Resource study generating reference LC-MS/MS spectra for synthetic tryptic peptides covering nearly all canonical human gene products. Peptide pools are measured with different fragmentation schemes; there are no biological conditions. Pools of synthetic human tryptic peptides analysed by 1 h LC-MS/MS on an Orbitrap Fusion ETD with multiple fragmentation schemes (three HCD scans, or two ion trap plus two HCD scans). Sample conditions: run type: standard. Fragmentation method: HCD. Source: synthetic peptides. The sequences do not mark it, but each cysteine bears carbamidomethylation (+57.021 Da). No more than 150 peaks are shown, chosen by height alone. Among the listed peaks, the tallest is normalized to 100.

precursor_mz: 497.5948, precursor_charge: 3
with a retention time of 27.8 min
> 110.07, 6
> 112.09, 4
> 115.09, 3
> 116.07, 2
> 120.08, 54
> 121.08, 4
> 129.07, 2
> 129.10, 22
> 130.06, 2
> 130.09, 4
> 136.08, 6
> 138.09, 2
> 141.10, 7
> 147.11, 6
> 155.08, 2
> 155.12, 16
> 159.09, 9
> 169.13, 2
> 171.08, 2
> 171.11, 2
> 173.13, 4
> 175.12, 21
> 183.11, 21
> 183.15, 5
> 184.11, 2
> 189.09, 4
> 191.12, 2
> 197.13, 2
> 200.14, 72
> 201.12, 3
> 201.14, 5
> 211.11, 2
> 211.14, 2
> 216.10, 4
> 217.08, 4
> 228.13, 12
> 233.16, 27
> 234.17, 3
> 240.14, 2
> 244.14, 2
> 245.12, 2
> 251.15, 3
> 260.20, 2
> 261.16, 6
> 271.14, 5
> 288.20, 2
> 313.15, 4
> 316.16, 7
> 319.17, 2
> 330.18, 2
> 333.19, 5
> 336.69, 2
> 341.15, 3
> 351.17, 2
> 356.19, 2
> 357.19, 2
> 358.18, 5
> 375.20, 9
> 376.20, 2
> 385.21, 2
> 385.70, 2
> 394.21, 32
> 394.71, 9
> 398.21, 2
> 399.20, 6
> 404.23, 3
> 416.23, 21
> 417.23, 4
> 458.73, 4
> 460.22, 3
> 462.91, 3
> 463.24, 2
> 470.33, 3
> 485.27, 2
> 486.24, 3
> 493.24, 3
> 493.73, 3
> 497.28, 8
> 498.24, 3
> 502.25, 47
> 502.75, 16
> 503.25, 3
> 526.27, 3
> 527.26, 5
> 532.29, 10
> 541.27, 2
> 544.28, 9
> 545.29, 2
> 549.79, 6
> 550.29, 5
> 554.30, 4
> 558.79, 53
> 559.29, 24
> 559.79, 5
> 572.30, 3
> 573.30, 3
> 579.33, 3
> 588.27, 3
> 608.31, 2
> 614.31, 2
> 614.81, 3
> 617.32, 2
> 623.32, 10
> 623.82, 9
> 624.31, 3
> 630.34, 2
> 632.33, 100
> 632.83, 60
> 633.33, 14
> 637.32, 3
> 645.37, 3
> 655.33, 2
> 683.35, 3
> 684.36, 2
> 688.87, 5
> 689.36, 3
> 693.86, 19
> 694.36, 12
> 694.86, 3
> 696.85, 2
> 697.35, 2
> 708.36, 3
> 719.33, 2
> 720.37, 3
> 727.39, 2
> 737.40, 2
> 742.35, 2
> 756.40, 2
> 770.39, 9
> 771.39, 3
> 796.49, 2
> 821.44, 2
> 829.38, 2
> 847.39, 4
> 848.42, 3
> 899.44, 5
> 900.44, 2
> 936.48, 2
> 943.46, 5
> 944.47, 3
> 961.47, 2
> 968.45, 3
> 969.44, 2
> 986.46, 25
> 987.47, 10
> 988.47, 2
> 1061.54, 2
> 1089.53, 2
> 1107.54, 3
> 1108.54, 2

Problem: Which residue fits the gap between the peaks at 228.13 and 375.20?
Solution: The two peaks differ by 147.07; this matches phenylalanine (F), residue mass 147.07.

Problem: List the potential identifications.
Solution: NLFISESRQPGSR (99%)

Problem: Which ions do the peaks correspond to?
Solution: 175.12 (y1), 319.17 (y3), 416.23 (y4), 544.28 (y5), 394.21 (y7++), 458.73 (y8++), 502.25 (y9++), 558.79 (y10++), 632.33 (y11++), 688.87 (y12++), 228.13 (b2), 375.20 (b3), 244.14 (y2-H2O), 245.12 (y2-NH3), 398.21 (y4-H2O), 399.20 (y4-NH3), 526.27 (y5-H2O), 527.26 (y5-NH3), 683.35 (y6-NH3), 770.39 (y7-NH3), 385.21 (y7-H2O++), 385.70 (y7-NH3++), 899.44 (y8-NH3), 986.46 (y9-NH3), 493.24 (y9-H2O++), 493.73 (y9-NH3++), 549.79 (y10-H2O++), 623.32 (y11-H2O++), 211.11 (b2-NH3), 357.19 (b3-H2O), 200.14 (a2), 155.08 (internal PG), 173.13 (internal IS-CO), 183.11 (internal IS-H2O), 189.09 (internal SE-CO), 201.12 (internal IS), 217.08 (internal SE), 233.16 (internal LF-CO), 261.16 (internal LF), 460.22 (internal SESR), 112.09 (R-NH3 immonium), 120.08 (F immonium), 121.08 (F immonium 13C), 184.11 (internal IS-H2O 13C), 201.14 (a2 13C), 234.17 (internal LF-CO 13C), 376.20 (b3 13C), 394.71 (y7++ 13C), 417.23 (y4 13C), 502.75 (y9++ 13C), 503.25 (y9++ 13C2), 545.29 (y5 13C), 550.29 (y10-H2O++ 13C), 559.29 (y10++ 13C), 559.79 (y10++ 13C2), 623.82 (y11-H2O++ 13C), 632.83 (y11++ 13C), 633.33 (y11++ 13C2), 771.39 (y7-NH3 13C), 900.44 (y8-NH3 13C), 987.47 (y9-NH3 13C), 988.47 (y9-NH3 13C2)

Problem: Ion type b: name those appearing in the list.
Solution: b2 and b3.

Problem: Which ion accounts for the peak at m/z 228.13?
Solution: m/z 228.13: b2, the first 2 residues (NL), charge 1+.

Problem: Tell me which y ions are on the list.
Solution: y1, y3, y4, y5, y7, y8, y9, y10, y11 and y12.

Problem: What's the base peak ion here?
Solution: m/z 632.33 is labelled y11++, which refers to the last 11 residues (FISESRQPGSR), charge 2+.